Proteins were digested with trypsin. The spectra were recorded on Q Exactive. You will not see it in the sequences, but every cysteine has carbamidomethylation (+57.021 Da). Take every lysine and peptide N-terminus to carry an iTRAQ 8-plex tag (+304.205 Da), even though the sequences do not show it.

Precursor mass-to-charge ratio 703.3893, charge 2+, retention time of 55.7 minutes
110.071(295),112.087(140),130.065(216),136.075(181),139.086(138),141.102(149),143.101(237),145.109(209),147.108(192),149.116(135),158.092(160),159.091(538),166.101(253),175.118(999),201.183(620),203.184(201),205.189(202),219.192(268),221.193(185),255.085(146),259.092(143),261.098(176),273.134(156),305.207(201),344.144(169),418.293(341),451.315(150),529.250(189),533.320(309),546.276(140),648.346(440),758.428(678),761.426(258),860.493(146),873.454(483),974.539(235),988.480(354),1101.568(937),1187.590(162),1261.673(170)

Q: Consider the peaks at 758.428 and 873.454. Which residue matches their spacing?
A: The interval measures 115.026 and matches aspartate (D), residue mass 115.027.

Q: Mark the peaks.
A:
ion	m/z
y1 +R	175.118
y4 +NWA	546.276
y6 +LV	758.428
y7 +D	873.454
y8 +D	988.480
b1 +L	418.293
b2 +D	533.320
b3 +D	648.346
b4 +L	761.426
b5 +V	860.493
b6 +N	974.539
y1-NH3	158.092
y4-NH3	529.250
internal DDL	344.144
R-NH3 immonium	112.087
W immonium	159.091

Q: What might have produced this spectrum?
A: LDDLVNWAR
Match probability: 99%

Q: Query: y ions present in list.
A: y1, y4, y6, y7 and y8.